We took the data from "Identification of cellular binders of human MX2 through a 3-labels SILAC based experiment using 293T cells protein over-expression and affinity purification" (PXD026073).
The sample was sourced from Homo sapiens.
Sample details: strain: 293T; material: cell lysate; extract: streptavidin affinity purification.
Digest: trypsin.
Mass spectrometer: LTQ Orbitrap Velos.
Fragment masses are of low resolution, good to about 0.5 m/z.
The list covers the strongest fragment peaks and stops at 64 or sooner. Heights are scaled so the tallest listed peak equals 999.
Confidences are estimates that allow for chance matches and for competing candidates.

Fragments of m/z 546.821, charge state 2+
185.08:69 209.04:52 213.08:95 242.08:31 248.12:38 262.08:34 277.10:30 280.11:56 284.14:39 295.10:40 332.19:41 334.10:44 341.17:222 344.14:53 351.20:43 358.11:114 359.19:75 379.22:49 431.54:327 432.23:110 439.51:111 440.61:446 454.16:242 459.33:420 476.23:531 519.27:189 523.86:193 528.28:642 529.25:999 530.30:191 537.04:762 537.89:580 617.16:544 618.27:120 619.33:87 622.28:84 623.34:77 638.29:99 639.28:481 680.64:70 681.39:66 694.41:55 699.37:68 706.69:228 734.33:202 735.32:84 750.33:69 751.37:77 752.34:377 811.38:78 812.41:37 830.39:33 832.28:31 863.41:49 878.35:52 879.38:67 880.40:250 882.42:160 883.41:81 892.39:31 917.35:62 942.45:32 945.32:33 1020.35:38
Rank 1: VLQLYPNNK[Label:2H(4)] (prob. 99%)
PTMs: a SILAC label on K9; Elemental formula: C50H77[2H]4N13O14; Explained intensity: 37%; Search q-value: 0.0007; Protein: Peptidyl-prolyl cis-trans isomerase FKBP4 (FKBP4, Q02790); Position in protein: 379-387; Organism: Homo sapiens; Order taken from the database: V1-L2
Marked peaks: 185.08 = a2; 213.08 = b2; 248.12 = y2-NH3; 341.17 = b3; 379.22 = y3; 440.61 = y7++; 454.16 = b4; 476.23 = y4; 617.16 = b5; 618.27 = b5 M+1; 622.28 = y5-NH3; 639.28 = y5; 734.33 = y6-H2O; 752.34 = y6; 811.38 = b7-NH3; 812.41 = b7-NH3 M+1; 863.41 = y7-NH3; 880.40 = y7; 942.45 = b8